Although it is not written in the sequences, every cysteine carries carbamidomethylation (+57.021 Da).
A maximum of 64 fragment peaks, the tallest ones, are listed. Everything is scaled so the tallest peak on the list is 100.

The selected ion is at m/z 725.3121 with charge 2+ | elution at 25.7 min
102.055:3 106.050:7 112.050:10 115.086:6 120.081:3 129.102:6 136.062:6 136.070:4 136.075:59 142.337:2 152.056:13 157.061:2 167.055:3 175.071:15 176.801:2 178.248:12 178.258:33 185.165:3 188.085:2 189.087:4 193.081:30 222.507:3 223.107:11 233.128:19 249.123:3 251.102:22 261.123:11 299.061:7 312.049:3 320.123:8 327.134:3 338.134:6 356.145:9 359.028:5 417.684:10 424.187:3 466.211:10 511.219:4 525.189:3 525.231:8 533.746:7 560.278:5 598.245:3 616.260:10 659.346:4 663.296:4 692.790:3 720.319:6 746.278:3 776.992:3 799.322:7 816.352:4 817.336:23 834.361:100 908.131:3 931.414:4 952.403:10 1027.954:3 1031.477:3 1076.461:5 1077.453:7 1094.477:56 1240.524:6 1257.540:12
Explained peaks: 102.055 (imm E), 106.050 (y1), 120.081 (imm F), 136.075 (imm Y), 175.071 (y2-H2O), 193.081 (y2), 223.107 (internal YS-CO), 233.128 (internal PY-CO), 251.102 (internal YS), 261.123 (internal PY), 327.134 (internal YY), 338.134 (y3-H2O), 356.145 (y3), 417.684 (b7^2), 424.187 (internal PYY), 466.211 (b8^2), 511.219 (internal PYYS), 598.245 (y5-H2O), 616.260 (y5), 663.296 (b5), 720.319 (b6), 816.352 (b7-H2O), 817.336 (b7-NH3), 834.361 (b7), 931.414 (b8), 1076.461 (b9-H2O), 1077.453 (b9-NH3), 1094.477 (b9), 1240.524 (b10-NH3), 1257.540 (b10)
Top hit: KFEEEGNPYYSS - very strong
Theoretical neutral mass: 1448.6096 Da; Precursor mass error: +0.0 ppm; Explained intensity: 70%; Cleavages seen: 7 of 11; Peptide ends: one end was not made by the enzyme

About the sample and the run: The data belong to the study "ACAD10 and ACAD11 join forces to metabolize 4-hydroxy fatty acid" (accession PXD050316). Source species: Homo sapiens. Recorded for this sample: material: cell lysate affinity pull-down; extract: anti-HA pull-down. The proteins had been digested by trypsin. Instrument: Orbitrap Fusion Lumos (fragmentation by HCD).